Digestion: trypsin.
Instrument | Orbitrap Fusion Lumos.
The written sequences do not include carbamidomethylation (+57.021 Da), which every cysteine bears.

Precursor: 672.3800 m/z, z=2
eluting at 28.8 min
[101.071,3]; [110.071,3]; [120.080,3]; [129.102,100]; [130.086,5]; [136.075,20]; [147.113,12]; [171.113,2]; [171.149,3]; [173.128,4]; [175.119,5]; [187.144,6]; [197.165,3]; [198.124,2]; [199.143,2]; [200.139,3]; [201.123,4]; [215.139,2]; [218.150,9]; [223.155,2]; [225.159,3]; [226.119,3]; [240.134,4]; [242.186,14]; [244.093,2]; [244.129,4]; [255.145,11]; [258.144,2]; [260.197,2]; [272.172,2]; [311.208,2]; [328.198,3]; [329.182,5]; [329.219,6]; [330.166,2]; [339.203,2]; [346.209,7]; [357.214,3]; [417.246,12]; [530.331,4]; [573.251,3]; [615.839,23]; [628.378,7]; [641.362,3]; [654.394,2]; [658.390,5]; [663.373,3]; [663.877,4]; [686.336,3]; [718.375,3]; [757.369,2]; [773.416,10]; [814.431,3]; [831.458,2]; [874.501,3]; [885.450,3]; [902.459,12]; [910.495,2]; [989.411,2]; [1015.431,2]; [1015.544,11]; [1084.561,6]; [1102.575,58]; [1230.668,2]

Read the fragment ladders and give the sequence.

The uncharged mass of the precursor at m/z 672.3800 (2+) is 1342.745 Da.

The y-ion series, read from the C-terminus, with a start of 19.018 (water plus a proton):
y1 147.113: +128.095 = K
y2 218.150: +71.037 = A
y3 346.209: +128.059 = Q
y4 417.246: +71.037 = A
y5 530.331: +113.085 = L/I
y6 658.390: +128.059 = Q
y7 773.416: +115.026 = D
y8 902.459: +129.043 = E
y9 1015.544: +113.085 = L/I
y10 1102.575: +87.031 = S
y11 1230.668: +128.093 = K
What is left from the last y ion to MH+: 113.08 = L/I

In the b series, reading runs from the N-terminus and begins at a proton (1.007):
b2 242.186: +241.179 = possibly K + L/I
b3 329.219: +87.033 = S
b 814.431: +485.212 = residues left unassigned

matched_peptide = IKSLEDQLAQAK; calculated_mass = 1342.746 Da. Telling L from I takes more than these masses.

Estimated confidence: 0.99
Labelled peaks:
101.071 → imm. Q
129.102 → y_1-H2O
130.086 → y_1-NH3
147.113 → y_1
200.139 → y_2-H2O
201.123 → y_2-NH3
218.150 → y_2
225.159 → b_2-NH3
242.186 → b_2
244.093 → int(DQ)
311.208 → b_3-H2O
328.198 → y_3-H2O
329.182 → y_3-NH3
329.219 → b_3
330.166 → int(SLE)
346.209 → y_3
417.246 → y_4
530.331 → y_5
615.839 → y_11^2
641.362 → y_6-NH3
658.390 → y_6
663.373 → prec-H2O^2
663.877 → prec-H2O^2 isotope
773.416 → y_7
814.431 → b_7
902.459 → y_8
910.495 → b_8-NH3
1015.544 → y_9
1084.561 → y_10-H2O
1102.575 → y_10
1230.668 → y_11